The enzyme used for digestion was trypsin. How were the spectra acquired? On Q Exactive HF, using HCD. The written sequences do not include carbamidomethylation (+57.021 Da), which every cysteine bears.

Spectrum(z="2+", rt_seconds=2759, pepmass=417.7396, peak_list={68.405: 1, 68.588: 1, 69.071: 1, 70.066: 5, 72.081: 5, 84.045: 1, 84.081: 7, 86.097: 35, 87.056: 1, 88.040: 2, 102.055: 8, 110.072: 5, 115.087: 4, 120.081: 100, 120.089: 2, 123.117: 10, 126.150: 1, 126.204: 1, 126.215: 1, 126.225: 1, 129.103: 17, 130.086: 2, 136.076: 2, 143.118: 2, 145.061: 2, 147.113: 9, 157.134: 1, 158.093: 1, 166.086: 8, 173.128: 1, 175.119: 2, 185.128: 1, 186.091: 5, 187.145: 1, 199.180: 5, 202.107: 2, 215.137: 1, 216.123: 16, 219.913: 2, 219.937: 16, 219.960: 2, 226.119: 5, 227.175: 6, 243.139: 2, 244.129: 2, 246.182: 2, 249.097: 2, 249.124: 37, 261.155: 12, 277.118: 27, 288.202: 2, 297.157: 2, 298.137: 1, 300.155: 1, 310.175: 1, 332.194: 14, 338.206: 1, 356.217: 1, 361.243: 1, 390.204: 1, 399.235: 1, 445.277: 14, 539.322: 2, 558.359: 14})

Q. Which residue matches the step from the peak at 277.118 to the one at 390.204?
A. The interval measures 113.086 and matches leucine or isoleucine (L/I), residue mass 113.084.

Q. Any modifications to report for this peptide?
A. The answer is no.

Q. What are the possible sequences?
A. FEILANK
How sure: firm, 99%

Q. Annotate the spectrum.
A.
  120.08 imm(F)
  249.12 a2
  86.10 imm(L/I)
  277.12 b2
  129.10 y1-H2O
  558.36 y5
  445.28 y4
  332.19 y3
  261.16 y2
  147.11 y1
  102.06 imm(E)
  84.08 imm(K-NH3)
  227.18 internal IL
  199.18 internal IL-CO
  244.13 y2-NH3
  130.09 y1-NH3
  84.05 imm(E-H2O)
  338.21 internal EIL-H2O
  356.22 internal EIL
  157.13 internal LA-CO
  390.20 b3
  185.13 internal LA
  87.06 imm(N)

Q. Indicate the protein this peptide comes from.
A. AT14148p (Sccpdh1, Q9VN86), residues 424 to 430.

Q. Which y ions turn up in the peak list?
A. y1, y2, y3, y4 and y5.